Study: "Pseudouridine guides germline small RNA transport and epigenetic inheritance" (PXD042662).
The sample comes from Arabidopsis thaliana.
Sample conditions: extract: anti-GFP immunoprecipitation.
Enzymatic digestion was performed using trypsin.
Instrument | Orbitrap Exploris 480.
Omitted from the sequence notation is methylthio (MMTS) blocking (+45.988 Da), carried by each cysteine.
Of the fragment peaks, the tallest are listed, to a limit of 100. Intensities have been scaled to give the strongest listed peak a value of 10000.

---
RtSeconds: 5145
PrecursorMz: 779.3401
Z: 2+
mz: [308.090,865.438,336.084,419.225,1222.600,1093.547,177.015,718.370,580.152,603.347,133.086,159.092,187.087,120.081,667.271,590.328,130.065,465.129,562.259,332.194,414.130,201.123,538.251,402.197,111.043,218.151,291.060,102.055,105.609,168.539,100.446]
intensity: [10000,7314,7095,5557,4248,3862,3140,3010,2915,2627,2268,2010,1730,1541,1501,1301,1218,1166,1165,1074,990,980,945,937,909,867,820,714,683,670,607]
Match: CWEDIFDAISNAK
Match confidence: 99%
Theoretical neutral mass: 1556.6640 Da
Explained intensity: 76%
Backbone bonds with an ion: 9 of 12
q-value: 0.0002
Observed mass: 1556.666 Da
Order not shown by the fragments: C1-W2, A8-I9, A12-K13
Fragment annotation:
102.055 immonium E
120.081 immonium F
159.092 immonium W
201.123 y2-17
218.151 y2
308.090 a2
332.194 y3
336.084 b2
402.197 y4-17
419.225 y4
465.129 b3
580.152 b4
603.347 y6
718.370 y7
865.438 y8
1093.547 y10
1222.600 y11